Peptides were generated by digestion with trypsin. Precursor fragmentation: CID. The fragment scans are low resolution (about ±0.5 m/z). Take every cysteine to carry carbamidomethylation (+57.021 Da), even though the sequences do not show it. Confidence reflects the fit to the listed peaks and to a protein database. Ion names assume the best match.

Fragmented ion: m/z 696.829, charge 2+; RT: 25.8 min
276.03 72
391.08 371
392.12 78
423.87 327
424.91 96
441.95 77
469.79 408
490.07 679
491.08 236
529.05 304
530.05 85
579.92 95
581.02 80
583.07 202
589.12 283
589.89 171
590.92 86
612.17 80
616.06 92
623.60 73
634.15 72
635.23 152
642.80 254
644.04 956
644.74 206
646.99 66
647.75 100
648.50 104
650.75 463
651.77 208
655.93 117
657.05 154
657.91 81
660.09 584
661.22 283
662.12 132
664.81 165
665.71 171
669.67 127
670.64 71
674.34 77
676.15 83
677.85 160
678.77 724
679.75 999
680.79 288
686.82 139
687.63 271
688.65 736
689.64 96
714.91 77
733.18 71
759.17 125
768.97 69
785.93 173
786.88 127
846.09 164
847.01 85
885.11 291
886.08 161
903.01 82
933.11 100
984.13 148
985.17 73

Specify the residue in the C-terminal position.
K, that is, lysine.

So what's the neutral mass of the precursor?
The neutral mass is 1391.643 Da, from (m/z − 1.00728) × 2.

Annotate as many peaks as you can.
276.03 is y(2)+, 391.08 is y(3)+, 490.07 is y(4)+, 589.12 is y(5)+, 660.09 is y(6)+, 759.17 is y(7)+, 423.87 is y(8)++, 634.15 is b(6)+, 733.18 is b(7)+, 441.95 is b(4)-H2O+, 529.05 is b(5)-H2O+, 616.06 is b(6)-H2O+, 687.63 is parent-H2O++, 688.65 is parent-NH3++, 392.12 is y(3)+ isotope, 491.08 is y(4)+ isotope, 661.22 is y(6)+ isotope

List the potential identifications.
ESENSSVAVVDEK
Assignment confidence: almost certain

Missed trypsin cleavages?
It has none.

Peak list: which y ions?
y2, y3, y4, y5, y6, y7 and y8.

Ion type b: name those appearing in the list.
b6 and b7.